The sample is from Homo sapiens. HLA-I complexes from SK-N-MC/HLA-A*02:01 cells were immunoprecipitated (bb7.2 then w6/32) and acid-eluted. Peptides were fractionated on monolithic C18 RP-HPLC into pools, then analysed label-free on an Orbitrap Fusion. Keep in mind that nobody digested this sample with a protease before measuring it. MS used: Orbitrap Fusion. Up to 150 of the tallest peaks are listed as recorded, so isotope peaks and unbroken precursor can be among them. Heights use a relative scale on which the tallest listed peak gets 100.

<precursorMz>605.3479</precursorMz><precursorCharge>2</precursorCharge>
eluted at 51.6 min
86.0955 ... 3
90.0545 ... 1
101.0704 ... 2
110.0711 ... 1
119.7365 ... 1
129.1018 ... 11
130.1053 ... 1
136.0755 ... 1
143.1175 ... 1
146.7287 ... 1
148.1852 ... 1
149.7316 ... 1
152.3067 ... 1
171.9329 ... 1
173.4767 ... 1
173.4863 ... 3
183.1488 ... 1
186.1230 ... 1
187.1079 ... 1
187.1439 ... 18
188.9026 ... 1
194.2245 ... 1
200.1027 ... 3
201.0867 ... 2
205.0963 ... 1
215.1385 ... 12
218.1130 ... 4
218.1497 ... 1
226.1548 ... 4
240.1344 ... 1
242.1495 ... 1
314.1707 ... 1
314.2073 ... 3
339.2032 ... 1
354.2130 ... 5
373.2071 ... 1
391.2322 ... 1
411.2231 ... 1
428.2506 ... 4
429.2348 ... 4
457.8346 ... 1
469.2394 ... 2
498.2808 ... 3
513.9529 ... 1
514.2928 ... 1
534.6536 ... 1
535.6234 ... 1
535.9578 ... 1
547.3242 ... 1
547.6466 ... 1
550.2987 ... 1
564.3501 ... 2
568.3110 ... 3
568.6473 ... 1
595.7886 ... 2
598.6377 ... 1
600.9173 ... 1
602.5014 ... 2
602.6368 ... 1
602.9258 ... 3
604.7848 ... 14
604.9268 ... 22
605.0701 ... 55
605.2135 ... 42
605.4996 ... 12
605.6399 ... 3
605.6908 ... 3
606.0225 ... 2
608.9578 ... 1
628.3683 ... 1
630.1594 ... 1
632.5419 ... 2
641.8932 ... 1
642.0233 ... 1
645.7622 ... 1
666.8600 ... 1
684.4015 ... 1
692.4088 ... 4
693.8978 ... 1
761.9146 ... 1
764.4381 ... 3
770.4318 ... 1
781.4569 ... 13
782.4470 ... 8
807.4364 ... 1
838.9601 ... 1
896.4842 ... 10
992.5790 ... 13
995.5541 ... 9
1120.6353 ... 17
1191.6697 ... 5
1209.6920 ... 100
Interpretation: TLVDPKQPLQA, 0.99
Precursor mass error: +3.9 ppm
Matched intensity: 54%
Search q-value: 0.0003
Protein match: Deoxyhypusine hydroxylase (DOHH, Q9BU89)
Position in protein: 13-23
Taxon: Homo sapiens
Precursor neutral mass: 1208.681 Da
Residues whose order the peaks leave open: T1-L2, K6-Q7, P8-L9
Peak assignments: 1209.6920 -> p+, 187.1439 -> a2+, 1120.6353 -> b10+, 992.5790 -> b9+, 781.4569 -> y7+, 215.1385 -> b2+, 896.4842 -> y8+, 995.5541 -> y9+, 782.4470 -> b7+, 354.2130 -> int(PKQ), 218.1130 -> y2+, 226.1548 -> int(PK), 692.4088 -> int(PKQPLQ), 429.2348 -> b4+, 428.2506 -> y4+, 498.2808 -> y9++, 200.1027 -> y2-H2O+, 764.4381 -> b7-H2O+, 86.0955 -> imm L/I, 314.2073 -> b3+, 201.0867 -> y2-NH3+, 101.0704 -> imm Q, 469.2394 -> int(DPKQ), 564.3501 -> int(PKQPL), 339.2032 -> int(QPL), 391.2322 -> y7++, 684.4015 -> y6+, 242.1495 -> int(LQ), 411.2231 -> b4-H2O+, 314.1707 -> y3-NH3+, 90.0545 -> y1+